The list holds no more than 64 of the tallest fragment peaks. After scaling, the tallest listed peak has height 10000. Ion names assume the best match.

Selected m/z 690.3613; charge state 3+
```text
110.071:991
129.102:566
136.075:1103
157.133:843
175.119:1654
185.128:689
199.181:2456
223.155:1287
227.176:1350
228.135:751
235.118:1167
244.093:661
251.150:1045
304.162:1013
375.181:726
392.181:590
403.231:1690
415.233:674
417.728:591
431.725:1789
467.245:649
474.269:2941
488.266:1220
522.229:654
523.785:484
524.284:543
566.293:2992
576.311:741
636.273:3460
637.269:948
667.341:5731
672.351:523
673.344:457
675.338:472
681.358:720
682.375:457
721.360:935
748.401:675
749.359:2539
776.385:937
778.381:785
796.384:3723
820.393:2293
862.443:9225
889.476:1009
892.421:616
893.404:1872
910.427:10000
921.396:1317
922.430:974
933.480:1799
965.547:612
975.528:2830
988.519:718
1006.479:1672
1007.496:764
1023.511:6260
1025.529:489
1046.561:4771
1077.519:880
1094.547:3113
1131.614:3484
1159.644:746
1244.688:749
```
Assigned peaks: 175.119 y1 +R, 304.162 y2 +E, 403.231 y3 +V, 566.293 y4 +Y, 667.341 y5 +T, 796.384 y6 +E, 910.427 y7 +N, 1023.511 y8 +L, 1094.547 y9 +A, 227.176 b2 +LL, 748.401 b7, 862.443 b8 +N, 431.725 b8 2+, 975.528 b9 +I, 488.266 b9 2+, 1046.561 b10 +A, 523.785 b10 2+, 1159.644 b11 +L, 892.421 y7-H2O, 893.404 y7-NH3, 1006.479 y8-NH3, 1077.519 y9-NH3, 199.181 a2, 157.133 internal IA-CO, 185.128 internal IA, 228.135 internal NI, 235.118 internal PH, 244.093 internal EN, 392.181 internal YVE, 522.229 internal PHTGE, 636.273 internal PHTGEN, 110.071 imm. H, 136.075 imm. Y, 524.284 b10 2+ isotope
Leading candidate: LLPHTGENIALNETYVER, 99%
Molecular formula: C91H145N25O30 | Calculated mass: 2068.0589 Da | Precursor mass error: +1.5 ppm | Intensity explained: 71% | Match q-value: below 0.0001 | Protein: ROK family protein (Amuc_0590, B2UPF0) | Protein positions: 56-73 | Taxon: Akkermansia muciniphila | Observed mass: 2068.062 Da | Order not shown by the fragments: P3-E7

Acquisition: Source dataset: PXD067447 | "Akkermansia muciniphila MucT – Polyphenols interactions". Organism: Akkermansia muciniphila ATCC BAA-835. Sample conditions: strain: MucT (ATCC BAA-835); material: cells; medium: basal medium; treatment: vehicle control; time: 21 h. Digestion: trypsin. Fragmentation by HCD; spectra measured on Orbitrap Exploris 480.